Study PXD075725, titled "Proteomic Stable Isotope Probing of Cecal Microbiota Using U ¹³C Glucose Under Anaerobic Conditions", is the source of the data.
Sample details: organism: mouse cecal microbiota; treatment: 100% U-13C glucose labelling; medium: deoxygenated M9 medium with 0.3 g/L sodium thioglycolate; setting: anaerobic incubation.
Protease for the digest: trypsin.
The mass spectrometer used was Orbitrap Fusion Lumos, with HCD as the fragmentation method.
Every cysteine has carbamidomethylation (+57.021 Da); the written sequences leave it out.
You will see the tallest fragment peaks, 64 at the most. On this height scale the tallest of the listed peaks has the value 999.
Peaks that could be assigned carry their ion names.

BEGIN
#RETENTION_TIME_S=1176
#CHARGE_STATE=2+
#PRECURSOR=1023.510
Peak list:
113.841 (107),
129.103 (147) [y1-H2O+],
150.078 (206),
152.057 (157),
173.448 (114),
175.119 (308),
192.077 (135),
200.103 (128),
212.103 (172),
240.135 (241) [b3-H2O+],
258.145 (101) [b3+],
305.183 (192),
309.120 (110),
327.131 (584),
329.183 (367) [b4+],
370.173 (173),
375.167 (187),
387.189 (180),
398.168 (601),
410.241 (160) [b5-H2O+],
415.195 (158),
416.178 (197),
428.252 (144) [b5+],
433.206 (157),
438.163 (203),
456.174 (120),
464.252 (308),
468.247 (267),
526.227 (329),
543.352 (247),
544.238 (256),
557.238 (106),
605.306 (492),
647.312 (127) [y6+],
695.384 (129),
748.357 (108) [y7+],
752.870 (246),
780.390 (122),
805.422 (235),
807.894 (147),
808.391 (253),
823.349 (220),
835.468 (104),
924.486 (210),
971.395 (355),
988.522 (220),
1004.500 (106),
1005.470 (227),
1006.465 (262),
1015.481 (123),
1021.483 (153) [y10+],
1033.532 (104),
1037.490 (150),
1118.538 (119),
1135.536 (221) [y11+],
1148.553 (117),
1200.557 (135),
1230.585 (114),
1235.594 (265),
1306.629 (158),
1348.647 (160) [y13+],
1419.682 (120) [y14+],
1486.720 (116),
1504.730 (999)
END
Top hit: ASVAVAQANVNTATTSANNNK
Est. probability: 0.90
PTMs: none | Elemental formula: C82H140N28O33 | Calculated monoisotopic mass: 2045.0138 Da | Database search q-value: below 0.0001 | Neutral mass: 2045.005 Da
Probably mixed in: EGTGAQPTASDEVTVHYTGK [z=2] - 305.183 y3+; 416.178 b5+; 468.247 y4+; 544.238 b6+; 605.306 y5+; 805.422 y7+; 1033.532 y9+; 1148.553 y10+; 1235.594 y11+; 1306.629 y12+; 1504.730 y14+